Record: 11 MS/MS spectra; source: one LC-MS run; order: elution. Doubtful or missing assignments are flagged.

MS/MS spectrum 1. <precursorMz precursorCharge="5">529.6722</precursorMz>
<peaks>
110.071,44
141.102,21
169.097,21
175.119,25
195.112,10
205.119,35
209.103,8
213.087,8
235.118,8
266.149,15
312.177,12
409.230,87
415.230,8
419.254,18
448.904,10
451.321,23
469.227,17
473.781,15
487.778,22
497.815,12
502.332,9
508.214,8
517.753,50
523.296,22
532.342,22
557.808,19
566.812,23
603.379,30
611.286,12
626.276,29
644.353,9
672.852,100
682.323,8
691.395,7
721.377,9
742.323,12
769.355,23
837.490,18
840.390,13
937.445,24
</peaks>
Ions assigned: y_1 +R 175.12 | y_2 +H 312.18 | y_3 +P 409.23 | y_3^2 205.12 | y_5 +SD 611.29 | y_6 +A 682.32 | y_7 +S 769.36 | y_8 +A 840.39 | y_9 +P 937.45 | y_9^2 469.23 | y_10^2 +P 517.75 | b_1 +[TMTpro]-N 419.25 | b_2 +L 532.34 | b_3 +A 603.38 | b_5 +PH 837.49 | b_6^2 +H 487.78 | b_7^2 +A 523.30 | b_8^2 +S 566.81 | b_10^2 +PD 672.85 | b_10^3 448.90 | b_11^2 +P 721.38 | b_8-18^2 557.81 | int. AP-28 141.10 | int. AP 169.10 | int. PP 195.11 | int. HA 209.10 | int. PD 213.09 | int. PH 235.12 | int. PPA 266.15 | immonium H 110.07
Putative IDs:
- [TMTpro]-NLAPHHASPDPPAPPASASDPHR at M+1 (near certain, 99%)
Formula: C109[13C]7H176N34[15N]2O35
Organism: Homo sapiens

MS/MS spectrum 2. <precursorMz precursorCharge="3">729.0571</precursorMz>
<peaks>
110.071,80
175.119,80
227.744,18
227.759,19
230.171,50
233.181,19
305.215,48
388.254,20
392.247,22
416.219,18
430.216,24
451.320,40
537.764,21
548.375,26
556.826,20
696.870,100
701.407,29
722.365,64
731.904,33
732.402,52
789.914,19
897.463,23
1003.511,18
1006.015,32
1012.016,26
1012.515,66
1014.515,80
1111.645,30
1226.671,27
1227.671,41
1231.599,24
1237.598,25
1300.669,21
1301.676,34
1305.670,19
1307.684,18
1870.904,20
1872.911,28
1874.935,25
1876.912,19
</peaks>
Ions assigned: y_1 +R 175.12 | y_6 1111.65 | y_7 +D 1226.67 | y_9^2 +HV 731.90 | b_1 +[TMTpro]-S 392.25 | b_4 +SQD 722.37 | b_5^2 +H 430.22 | immonium H 110.07 | cleaved tag 305.22 | y_9^2 isotope 732.40 | y_7 isotope 1227.67
Putative IDs:
- [TMTpro]-SSQDHVDEEVFK[TMTpro]R at M+1 (near certain, 99%)
Formula: C82[13C]14H152N22[15N]4O31
Organism: Homo sapiens

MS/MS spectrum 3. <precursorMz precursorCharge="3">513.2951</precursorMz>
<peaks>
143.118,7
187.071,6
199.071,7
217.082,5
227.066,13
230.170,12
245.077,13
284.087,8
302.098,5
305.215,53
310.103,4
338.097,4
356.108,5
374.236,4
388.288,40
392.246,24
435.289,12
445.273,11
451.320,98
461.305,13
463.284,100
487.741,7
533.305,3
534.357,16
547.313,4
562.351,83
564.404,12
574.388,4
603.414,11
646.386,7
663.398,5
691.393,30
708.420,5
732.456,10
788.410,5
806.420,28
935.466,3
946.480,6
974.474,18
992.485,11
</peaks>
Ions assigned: no ion series assigned
Putative IDs: no reliable match

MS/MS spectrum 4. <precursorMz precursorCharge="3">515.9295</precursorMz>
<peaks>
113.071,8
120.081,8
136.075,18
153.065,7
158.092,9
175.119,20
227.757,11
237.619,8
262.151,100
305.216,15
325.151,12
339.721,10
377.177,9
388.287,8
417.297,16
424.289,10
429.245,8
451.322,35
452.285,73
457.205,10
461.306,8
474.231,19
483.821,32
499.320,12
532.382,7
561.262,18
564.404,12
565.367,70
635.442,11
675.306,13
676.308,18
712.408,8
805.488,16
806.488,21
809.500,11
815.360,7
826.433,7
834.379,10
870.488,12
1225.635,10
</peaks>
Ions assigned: y_1 +R 175.12 | y_2 +S 262.15 | y_3 +D 377.18 | y_4 +P 474.23 | y_4^2 237.62 | y_5 +S 561.26 | y_6 +N 675.31 | b_1 +[TMTpro]-F 452.29 | b_2 +L 565.37 | b_3 +M[Oxidation] 712.41 | y_1-17 158.09 | y_4-17 457.21 | y_8-18 815.36 | a_1 424.29 | immonium F 120.08 | cleaved tag 305.22 | y_6 isotope 676.31
Putative IDs:
- [TMTpro]-FLM[Oxidation]GTNSPDSR at M+1 (near certain, 99%)
Formula: C59[13C]7H106N16[15N]2O22S
Organism: Homo sapiens

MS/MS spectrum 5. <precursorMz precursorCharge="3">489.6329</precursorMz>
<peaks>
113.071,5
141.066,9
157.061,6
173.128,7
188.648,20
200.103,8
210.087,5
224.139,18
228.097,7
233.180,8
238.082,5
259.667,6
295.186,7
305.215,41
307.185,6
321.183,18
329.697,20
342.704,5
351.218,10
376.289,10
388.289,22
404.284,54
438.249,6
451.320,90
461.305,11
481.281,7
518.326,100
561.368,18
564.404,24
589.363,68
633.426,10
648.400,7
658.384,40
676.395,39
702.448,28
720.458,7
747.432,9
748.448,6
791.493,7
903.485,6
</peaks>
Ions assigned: no ion series assigned
Putative IDs: unknown

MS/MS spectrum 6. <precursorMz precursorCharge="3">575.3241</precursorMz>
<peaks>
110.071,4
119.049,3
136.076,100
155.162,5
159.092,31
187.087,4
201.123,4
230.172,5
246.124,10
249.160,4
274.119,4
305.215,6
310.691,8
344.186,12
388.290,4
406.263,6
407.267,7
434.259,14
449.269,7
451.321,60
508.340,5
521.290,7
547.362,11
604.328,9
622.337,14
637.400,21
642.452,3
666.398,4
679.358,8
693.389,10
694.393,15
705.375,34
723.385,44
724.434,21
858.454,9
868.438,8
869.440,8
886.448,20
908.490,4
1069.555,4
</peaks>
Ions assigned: y_1 +K[TMTpro] 451.32 | y_2 +W 637.40 | y_3 +S 724.43 | b_1 +[TMTpro]-E 434.26 | b_2 +S 521.29 | b_3 +T 622.34 | b_4 +T 723.39 | b_5 +Y 886.45 | y_2-17^2 310.69 | b_3-18 604.33 | b_4-18 705.38 | b_5-18 868.44 | a_1 406.26 | a_5 858.45 | int. IS 201.12 | int. SW-28 246.12 | int. SW 274.12 | immonium Y 136.08 | immonium W 159.09 | cleaved tag 305.22 | b_5-18 isotope 869.44
Putative IDs:
- [TMTpro]-ESTTYISWK[TMTpro] at M+1 (near certain, 99%)
Formula: C67[13C]14H125N13[15N]4O23
Organism: Homo sapiens

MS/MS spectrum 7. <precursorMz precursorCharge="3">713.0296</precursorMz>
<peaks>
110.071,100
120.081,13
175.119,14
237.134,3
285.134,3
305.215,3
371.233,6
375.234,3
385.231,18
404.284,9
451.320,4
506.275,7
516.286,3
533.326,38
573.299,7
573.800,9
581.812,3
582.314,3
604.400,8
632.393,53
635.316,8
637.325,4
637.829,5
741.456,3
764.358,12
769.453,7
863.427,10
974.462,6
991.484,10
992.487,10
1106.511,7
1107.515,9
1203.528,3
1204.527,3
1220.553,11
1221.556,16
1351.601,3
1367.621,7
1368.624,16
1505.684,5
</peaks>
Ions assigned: y_1 +R 175.12 | y_3 +SI 375.23 | y_4 +M 506.28 | y_5 +E 635.32 | y_6 +E 764.36 | y_7 +V 863.43 | y_8 +Q 991.48 | y_9 +D 1106.51 | y_10 +N 1220.55 | y_11 +F 1367.62 | b_1 +[TMTpro]-V 404.28 | b_2 +E 533.33 | b_3 +V 632.39 | b_4 +H 769.45 | b_4^2 385.23 | b_7^2 +FND 573.30 | b_8^2 +Q 637.33 | y_8-17 974.46 | y_10-17 1203.53 | a_3 604.40 | a_4 741.46 | int. VH 237.13 | int. HF 285.13 | immonium H 110.07 | immonium F 120.08 | cleaved tag 305.22 | b_7^2 isotope 573.80 | b_8^2 isotope 637.83 | y_8 isotope 992.49 | y_9 isotope 1107.52 | y_10-17 isotope 1204.53 | y_10 isotope 1221.56 | y_11 isotope 1368.62
Putative IDs:
- [TMTpro]-VEVHFNDQVEEMSIR at M+1 (very likely, 90%)
Formula: C86[13C]7H147N23[15N]2O30S
Organism: Homo sapiens

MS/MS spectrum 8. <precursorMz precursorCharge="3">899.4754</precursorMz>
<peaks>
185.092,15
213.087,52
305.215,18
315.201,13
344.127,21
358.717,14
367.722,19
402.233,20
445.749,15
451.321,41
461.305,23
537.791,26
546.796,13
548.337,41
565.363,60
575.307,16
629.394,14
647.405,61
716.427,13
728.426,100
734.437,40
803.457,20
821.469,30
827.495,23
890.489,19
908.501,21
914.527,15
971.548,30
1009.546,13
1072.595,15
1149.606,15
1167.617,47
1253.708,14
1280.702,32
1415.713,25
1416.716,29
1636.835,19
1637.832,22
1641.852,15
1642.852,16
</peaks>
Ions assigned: y_1 +K[TMTpro] 451.32 | y_2 +N 565.36 | y_3 +Y 728.43 | y_4 +V 827.50 | y_5 +S 914.53 | y_6 +G 971.55 | y_7 +T 1072.60 | y_10 +PDM 1415.71 | b_2 +[TMTpro]-GV 461.31 | b_3 +S 548.34 | b_4 +V 647.41 | b_5 +S 734.44 | b_6 +S 821.47 | b_7 +S 908.50 | b_8 +T 1009.55 | b_10 +TG 1167.62 | b_11 +L 1280.70 | b_4-18 629.39 | b_5-18 716.43 | b_6-18 803.46 | b_7-18 890.49 | b_10-18 1149.61 | int. PD-28 185.09 | int. PD 213.09 | int. PDM 344.13 | cleaved tag 305.22 | y_10 isotope 1416.72
Putative IDs:
- [TMTpro]-GVSVSSSTTGLPDMTGSVYNK[TMTpro] at M+1 (near certain, 99%)
Formula: C103[13C]14H193N25[15N]4O40S
Organism: Homo sapiens

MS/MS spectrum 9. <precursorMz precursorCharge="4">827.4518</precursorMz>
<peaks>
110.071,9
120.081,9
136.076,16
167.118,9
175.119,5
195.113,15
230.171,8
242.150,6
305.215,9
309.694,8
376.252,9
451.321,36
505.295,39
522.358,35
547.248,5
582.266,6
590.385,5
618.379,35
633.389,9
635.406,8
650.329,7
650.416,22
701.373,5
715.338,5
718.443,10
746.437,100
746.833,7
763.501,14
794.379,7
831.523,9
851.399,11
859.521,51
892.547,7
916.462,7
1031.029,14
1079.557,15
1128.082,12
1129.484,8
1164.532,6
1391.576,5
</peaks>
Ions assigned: y_1 +K[TMTpro] 451.32 | y_2 +A 522.36 | y_3 +Q 650.42 | y_4 +L 763.50 | y_5 +E 892.55 | b_1 +[TMTpro]-A 376.25 | b_2 +E 505.30 | b_3 +L 618.38 | b_4 +Q 746.44 | b_5 +L 859.52 | y_3-17 633.39 | a_3 590.39 | a_4 718.44 | a_5 831.52 | int. PP-28 167.12 | int. PP 195.11 | int. LQ 242.15 | immonium H 110.07 | immonium Y 136.08 | cleaved tag 305.22
Putative IDs:
- [TMTpro]-AELQLPPPPPPGHYGAW[Dioxidation]AAQELQAK[TMTpro] (long shot, 30%)
- another sequence or form (likely, 70%)

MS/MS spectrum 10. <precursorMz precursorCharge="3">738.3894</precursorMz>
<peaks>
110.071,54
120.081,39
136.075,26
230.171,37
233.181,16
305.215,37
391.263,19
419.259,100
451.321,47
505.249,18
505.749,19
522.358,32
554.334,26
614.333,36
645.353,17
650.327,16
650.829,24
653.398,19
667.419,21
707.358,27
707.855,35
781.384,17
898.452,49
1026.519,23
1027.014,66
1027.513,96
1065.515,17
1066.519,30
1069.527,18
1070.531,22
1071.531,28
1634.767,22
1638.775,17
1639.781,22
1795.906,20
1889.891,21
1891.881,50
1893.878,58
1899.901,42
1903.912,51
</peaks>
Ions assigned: y_1 +K[TMTpro] 451.32 | y_2 +A 522.36 | y_3 +M 653.40 | b_1 +[TMTpro]-N 419.26 | b_3 +PE 645.35 | a_1 391.26 | immonium F 120.08 | immonium Y 136.08 | cleaved tag 305.22
Putative IDs:
- [TMTpro]-NPEQVDLYQFMAK[TMTpro] plus a sodium ion in place of a proton (+21.982 Da), site not determined (toss-up, 40%)
- another sequence or form (toss-up, 60%)

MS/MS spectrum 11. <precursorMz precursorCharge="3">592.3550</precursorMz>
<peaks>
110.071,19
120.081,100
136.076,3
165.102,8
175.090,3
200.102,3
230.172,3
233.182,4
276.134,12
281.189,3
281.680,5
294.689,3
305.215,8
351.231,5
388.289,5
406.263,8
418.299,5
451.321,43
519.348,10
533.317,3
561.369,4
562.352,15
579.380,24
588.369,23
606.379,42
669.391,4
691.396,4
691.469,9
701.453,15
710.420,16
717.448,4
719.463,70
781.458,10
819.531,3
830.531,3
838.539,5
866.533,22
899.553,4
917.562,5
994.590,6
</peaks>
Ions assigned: y_1 +K[TMTpro] 451.32 | y_2 +Q 579.38 | y_3 +M 710.42 | y_4 +A 781.46 | b_1 +[TMTpro]-T 406.26 | b_2 +I 519.35 | b_3 +S 606.38 | b_4 +L 719.46 | b_5 +F 866.53 | b_6 +Q 994.59 | y_2-18 561.37 | y_2-17 562.35 | y_2-17^2 281.68 | b_3-18 588.37 | b_4-18 701.45 | a_4 691.47 | a_5 838.54 | int. QA 200.10 | int. FQ 276.13 | immonium F 120.08 | cleaved tag 305.22
Putative IDs:
- [TMTpro]-TISLFQAMQK[TMTpro] (very likely, 90%)
Formula: C68[13C]14H137N15[15N]4O21S
Organism: Homo sapiens

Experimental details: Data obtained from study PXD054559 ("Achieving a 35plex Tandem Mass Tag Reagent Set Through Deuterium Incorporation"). Sample: Homo sapiens. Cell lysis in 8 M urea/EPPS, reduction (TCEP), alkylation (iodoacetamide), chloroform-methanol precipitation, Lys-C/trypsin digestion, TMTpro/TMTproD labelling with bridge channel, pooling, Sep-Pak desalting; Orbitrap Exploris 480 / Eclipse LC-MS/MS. Sample details: material: cells. The peptides result from digestion with trypsin. Fragmented using HCD.